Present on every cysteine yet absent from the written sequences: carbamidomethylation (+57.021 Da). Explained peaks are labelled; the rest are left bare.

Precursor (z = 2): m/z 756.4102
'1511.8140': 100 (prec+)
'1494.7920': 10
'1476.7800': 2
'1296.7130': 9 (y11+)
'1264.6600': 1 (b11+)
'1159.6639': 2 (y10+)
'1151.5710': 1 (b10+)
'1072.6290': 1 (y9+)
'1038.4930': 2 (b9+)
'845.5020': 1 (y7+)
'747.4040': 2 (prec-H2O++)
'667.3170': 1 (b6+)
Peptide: TNHSNILEEILTK
Reliability: 99%
Competing matches: none
Calculated monoisotopic mass: 1510.7991 Da | Explained intensity: 91% | Bonds covered: 7 of 12 | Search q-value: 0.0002 | Source protein: ATP synthase subunit alpha (atp1, A0A222AK68) | Position in protein: 472-484 | Protein's organism: Phytophthora nicotianae | Stretches of unproven order: T1-N2, N5-I6, L7-E9, T12-K13

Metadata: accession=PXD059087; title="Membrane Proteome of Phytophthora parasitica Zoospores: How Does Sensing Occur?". Organism: Phytophthora nicotianae. Flagella and cell bodies separated, membrane proteins enriched (Mem-PER kit), SDS-PAGE gel bands trypsin-digested, C18 desalted; nanoElute C18 Aurora column, timsTOF Pro, positive DDA-PASEF, PEAKS label-free quantification. The protease here was trypsin. Instrument for these spectra: timsTOF Pro.